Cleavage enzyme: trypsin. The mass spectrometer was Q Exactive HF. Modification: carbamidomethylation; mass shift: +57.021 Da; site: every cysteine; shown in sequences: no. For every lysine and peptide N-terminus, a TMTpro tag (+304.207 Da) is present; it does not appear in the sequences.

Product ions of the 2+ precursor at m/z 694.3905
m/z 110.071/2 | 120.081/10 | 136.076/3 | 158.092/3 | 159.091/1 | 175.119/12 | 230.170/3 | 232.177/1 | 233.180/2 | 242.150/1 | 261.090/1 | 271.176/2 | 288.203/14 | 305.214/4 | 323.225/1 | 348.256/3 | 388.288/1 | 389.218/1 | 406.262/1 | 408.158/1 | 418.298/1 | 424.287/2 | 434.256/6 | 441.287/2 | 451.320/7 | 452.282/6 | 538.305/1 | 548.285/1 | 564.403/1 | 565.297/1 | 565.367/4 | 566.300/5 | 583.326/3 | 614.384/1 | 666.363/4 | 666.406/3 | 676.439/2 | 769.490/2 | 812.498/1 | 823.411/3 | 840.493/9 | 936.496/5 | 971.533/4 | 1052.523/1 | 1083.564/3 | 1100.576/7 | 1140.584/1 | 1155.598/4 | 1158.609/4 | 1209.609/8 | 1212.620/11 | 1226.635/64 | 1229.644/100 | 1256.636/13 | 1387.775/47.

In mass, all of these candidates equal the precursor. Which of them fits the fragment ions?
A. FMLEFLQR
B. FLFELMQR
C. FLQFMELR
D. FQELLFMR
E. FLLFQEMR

Option: C; peptide: FLQFMELR.

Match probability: 99%
Interpreted peaks: 1387.775 p; 288.203 y2; 175.119 y1; 120.081 immonium F; 840.493 b4; 1100.576 b6; 452.282 b1; 936.496 y7; 565.367 b2; 971.533 b5; 305.214 whole tag; 158.092 y1-NH3; 823.411 y6; 271.176 y2-NH3; 424.287 a1; 812.498 a4; 389.218 int LQF; 548.285 y4; 408.158 int FME